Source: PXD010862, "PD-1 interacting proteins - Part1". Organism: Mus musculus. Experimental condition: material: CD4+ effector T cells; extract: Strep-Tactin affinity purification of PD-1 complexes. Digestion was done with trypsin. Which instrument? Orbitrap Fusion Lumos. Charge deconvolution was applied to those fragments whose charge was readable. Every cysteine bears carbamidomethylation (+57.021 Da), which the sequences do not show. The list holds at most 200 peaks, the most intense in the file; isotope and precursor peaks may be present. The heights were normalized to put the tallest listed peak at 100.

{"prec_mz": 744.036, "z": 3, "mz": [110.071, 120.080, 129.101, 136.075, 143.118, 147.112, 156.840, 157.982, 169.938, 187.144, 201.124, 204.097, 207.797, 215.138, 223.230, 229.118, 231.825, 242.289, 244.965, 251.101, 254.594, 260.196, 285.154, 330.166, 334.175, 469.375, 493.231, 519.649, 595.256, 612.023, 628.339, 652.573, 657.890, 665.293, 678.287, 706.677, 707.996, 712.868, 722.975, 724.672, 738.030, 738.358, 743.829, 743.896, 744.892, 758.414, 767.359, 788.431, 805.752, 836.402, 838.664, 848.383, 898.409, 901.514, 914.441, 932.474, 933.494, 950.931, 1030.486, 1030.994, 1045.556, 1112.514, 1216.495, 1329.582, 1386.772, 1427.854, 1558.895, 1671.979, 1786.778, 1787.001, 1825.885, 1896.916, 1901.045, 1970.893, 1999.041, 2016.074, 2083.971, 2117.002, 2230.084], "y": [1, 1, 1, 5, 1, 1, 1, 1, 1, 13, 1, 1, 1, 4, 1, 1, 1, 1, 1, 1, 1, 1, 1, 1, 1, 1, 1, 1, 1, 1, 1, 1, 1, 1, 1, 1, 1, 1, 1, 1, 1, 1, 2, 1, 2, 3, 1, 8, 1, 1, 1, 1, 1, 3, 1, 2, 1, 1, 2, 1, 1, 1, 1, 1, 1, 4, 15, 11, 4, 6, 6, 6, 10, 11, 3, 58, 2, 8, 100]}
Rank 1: LGYAGNTEPQFIIPSCIAIK with a potassium ion in place of a proton (+37.956 Da) (unlocalised) (0.40)
Fragment assignments: 2230.08 (prec), 1970.89 (b18), 2117.00 (y19), 788.43 (y7), 1825.89 (y16), 1896.92 (y17), 136.08 (Y immonium), 1786.78 (b16), 901.51 (y8), 1030.49 (y18++), 2083.97 (b19), 147.11 (y1), 738.36 (prec-NH3+++), 129.10 (y1-H2O), 120.08 (F immonium), 1386.77 (y12), 1030.99 (y18++ isotope), 1216.50 (b11), 738.03 (prec-H2O+++), 334.18 (b3), 1329.58 (b12), 260.20 (y2), 143.12 (a2)